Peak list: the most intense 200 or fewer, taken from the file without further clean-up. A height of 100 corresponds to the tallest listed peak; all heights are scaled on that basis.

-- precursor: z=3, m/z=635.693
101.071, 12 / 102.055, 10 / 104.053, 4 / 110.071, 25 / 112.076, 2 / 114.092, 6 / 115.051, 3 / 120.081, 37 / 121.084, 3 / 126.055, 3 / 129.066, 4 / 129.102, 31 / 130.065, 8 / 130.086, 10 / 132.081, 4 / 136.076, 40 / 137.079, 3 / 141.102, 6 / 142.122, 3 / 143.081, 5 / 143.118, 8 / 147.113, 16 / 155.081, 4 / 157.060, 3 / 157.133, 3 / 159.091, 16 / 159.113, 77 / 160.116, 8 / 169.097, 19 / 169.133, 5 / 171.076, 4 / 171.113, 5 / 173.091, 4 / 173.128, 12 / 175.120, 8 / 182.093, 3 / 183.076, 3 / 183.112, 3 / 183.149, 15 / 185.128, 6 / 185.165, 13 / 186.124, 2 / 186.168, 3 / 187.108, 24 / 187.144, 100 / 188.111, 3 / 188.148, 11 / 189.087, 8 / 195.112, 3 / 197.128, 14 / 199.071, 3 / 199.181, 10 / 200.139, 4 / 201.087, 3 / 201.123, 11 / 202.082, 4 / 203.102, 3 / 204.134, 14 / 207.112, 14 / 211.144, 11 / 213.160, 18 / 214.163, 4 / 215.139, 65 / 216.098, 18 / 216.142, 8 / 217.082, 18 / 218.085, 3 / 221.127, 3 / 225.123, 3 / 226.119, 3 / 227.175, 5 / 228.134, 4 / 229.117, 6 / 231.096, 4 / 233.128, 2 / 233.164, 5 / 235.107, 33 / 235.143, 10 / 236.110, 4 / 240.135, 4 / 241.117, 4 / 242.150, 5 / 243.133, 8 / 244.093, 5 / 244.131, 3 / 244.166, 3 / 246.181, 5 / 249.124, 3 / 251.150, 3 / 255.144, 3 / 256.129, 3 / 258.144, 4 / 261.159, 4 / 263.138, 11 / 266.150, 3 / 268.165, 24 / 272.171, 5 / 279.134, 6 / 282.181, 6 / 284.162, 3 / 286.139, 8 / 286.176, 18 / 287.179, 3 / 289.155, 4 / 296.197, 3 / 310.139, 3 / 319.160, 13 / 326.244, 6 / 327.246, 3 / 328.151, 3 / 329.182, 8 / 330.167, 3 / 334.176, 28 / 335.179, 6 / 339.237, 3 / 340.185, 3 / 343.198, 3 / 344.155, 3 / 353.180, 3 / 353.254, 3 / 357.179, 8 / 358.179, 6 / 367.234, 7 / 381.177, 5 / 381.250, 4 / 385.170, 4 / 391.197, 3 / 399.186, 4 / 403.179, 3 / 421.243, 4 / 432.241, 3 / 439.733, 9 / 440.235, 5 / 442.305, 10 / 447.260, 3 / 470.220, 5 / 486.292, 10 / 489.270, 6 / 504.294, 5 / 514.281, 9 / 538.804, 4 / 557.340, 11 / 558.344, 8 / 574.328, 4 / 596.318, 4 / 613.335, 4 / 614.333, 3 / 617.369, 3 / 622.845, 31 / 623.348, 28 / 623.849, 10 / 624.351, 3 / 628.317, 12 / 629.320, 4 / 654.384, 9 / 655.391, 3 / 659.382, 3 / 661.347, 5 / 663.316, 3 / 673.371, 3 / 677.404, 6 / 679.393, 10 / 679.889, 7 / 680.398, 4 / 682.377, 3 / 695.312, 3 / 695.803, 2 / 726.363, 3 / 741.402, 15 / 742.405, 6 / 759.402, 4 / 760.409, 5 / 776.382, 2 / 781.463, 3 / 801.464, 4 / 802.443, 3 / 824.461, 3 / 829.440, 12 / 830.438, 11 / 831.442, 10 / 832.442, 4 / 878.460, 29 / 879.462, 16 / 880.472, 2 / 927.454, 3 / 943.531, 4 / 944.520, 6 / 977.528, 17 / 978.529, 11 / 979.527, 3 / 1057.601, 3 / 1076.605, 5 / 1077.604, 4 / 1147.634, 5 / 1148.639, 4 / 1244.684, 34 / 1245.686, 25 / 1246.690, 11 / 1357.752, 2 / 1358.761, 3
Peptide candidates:
  TLAYVLPAVVHINNQPR, 99%
Modifications: none
Elemental formula: C87H141N25O23
Theoretical neutral mass: 1904.0632 Da
Share of listed intensity explained: 42%
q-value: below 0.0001
Source protein: RNA helicase (DmRH5, Q8MZI3)
Explained peaks: imm. Q 101.071, imm. H 110.071, imm. Y 136.076, imm. Y 13C 137.079, y1+ 175.120, a2+ 187.144, a2+ 13C 188.148, b2-H2O+ 197.128, b2+ 215.139, b2+ 13C 216.142, y4-NH3++ 249.124, y2-NH3+ 255.144, b3-H2O+ 268.165, y2+ 272.171, internal LPA 282.181, b3+ 286.176, b3+ 13C 287.179, internal AYV 334.176, internal AYV 13C 335.179, internal PAVV 367.234, internal VLPA 381.250, y7++ 439.733, y7++ 13C 440.235, internal LAYV 447.260, y8++ 489.270, internal PAVVH 504.294, y4+ 514.281, y9++ 538.804, y10++ 574.328, y11++ 622.845, y11++ 13C 623.348, y11++ 13C2 623.849, y11++ 13C3 624.351, y5+ 628.317, y5+ 13C 629.320, y12++ 679.393, y12++ 13C 679.889, y6+ 741.402, y6+ 13C 742.405, y7+ 878.460, y7+ 13C 879.462, y7+ 13C2 880.472, y8+ 977.528, y8+ 13C 978.529, y8+ 13C2 979.527, y9+ 1076.605, y9+ 13C 1077.604, y10+ 1147.634, y10+ 13C 1148.639, y11+ 1244.684, y11+ 13C 1245.686, y11+ 13C2 1246.690, y12+ 1357.752, y12+ 13C 1358.761

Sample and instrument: The sample under study is from Drosophila melanogaster. Protease used: trypsin. Recorded with HCD fragmentation (instrument: Q Exactive).